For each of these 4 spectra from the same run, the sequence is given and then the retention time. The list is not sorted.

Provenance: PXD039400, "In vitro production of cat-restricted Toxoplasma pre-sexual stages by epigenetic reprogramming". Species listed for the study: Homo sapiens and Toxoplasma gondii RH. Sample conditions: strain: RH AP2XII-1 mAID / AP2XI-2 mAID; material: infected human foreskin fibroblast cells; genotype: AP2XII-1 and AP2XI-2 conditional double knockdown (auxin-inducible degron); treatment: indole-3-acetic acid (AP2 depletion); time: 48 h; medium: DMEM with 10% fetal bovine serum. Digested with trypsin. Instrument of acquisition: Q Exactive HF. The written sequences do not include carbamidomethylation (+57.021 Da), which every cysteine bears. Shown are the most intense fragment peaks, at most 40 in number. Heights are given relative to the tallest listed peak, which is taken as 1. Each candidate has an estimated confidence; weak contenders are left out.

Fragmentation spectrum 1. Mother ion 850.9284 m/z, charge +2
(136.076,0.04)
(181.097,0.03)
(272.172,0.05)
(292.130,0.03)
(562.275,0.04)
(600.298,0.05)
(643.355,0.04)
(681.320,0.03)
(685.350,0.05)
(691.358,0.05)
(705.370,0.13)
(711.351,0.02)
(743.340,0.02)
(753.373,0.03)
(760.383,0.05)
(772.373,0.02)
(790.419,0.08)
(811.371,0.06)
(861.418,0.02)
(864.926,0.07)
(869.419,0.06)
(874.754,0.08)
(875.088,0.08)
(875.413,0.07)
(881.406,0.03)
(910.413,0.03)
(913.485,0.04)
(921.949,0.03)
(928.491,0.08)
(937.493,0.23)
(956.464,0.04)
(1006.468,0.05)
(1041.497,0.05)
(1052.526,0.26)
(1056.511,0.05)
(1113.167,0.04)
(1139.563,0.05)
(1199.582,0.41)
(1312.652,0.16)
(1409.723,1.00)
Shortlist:
- YQPLFDFFNKEPR	secure, 99%
Fragment matches: 136.08 -> Y immonium; 272.17 -> y2; 292.13 -> b2; 600.30 -> y9++; 643.36 -> y5; 705.37 -> y11++; 760.38 -> y12-H2O++; 790.42 -> y6; 937.49 -> y7; 1052.53 -> y8; 1199.58 -> y9; 1409.72 -> y11
Recorded at 213.1 min

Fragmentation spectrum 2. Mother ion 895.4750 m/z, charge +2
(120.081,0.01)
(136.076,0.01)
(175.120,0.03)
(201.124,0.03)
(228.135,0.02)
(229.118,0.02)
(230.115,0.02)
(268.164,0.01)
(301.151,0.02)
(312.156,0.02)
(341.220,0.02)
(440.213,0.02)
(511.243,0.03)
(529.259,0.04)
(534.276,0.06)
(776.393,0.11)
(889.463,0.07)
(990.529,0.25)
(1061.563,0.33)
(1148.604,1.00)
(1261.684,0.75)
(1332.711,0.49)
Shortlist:
- DLTQALSATLLEMLDR	secure, 99%
Fragment matches: 175.12 -> y1; 201.12 -> a2; 229.12 -> b2; 230.12 -> internal TQ; 301.15 -> internal TQA; 312.16 -> b3-H2O; 440.21 -> b4-H2O; 511.24 -> b5-H2O; 529.26 -> b5; 534.28 -> y4; 776.39 -> y6; 990.53 -> y8; 1061.56 -> y9; 1148.60 -> y10; 1261.68 -> y11; 1332.71 -> y12
Recorded at 384.7 min

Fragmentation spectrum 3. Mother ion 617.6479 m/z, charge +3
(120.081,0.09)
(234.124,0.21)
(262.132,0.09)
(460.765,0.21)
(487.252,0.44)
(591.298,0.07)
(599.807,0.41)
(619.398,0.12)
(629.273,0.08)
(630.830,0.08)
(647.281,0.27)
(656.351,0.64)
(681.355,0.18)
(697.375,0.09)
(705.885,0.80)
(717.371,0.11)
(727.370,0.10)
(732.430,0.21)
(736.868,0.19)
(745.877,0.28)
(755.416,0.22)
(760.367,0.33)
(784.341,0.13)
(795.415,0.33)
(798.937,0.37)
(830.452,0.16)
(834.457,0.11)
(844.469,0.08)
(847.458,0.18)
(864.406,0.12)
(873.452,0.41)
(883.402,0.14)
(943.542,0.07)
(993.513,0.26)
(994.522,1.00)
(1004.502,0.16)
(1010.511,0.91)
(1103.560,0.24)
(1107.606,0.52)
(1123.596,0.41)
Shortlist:
- NFVETHLHLLCPQDK	secure, 99%
Fragment matches: 120.08 -> F immonium; 234.12 -> a2; 487.25 -> y4; 629.27 -> y5-H2O; 630.83 -> y10++; 647.28 -> y5; 681.36 -> y11++; 736.87 -> y12-H2O++; 745.88 -> y12++; 760.37 -> y6; 795.42 -> y13++; 873.45 -> y7; 1010.51 -> y8; 1123.60 -> y9
Recorded at 121.4 min

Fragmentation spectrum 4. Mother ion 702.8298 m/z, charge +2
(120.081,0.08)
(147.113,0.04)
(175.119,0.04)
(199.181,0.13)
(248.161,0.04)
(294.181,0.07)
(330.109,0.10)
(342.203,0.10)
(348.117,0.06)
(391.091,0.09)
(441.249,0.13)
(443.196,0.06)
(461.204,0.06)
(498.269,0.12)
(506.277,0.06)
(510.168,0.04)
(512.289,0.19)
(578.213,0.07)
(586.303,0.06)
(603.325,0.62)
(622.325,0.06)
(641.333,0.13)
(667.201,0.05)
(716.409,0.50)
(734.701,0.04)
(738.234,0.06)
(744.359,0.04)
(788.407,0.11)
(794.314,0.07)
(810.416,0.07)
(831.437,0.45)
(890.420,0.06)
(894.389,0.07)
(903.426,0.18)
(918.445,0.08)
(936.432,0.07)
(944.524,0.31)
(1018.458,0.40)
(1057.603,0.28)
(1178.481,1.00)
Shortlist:
- LLCDDFEAFFK	secure, 99%
Fragment matches: 120.08 -> F immonium; 147.11 -> y1; 199.18 -> a2; 294.18 -> y2; 391.09 -> internal CDD; 441.25 -> y3; 512.29 -> y4; 641.33 -> y5; 788.41 -> y6; 903.43 -> y7; 1018.46 -> y8; 1178.48 -> y9
Recorded at 252.9 min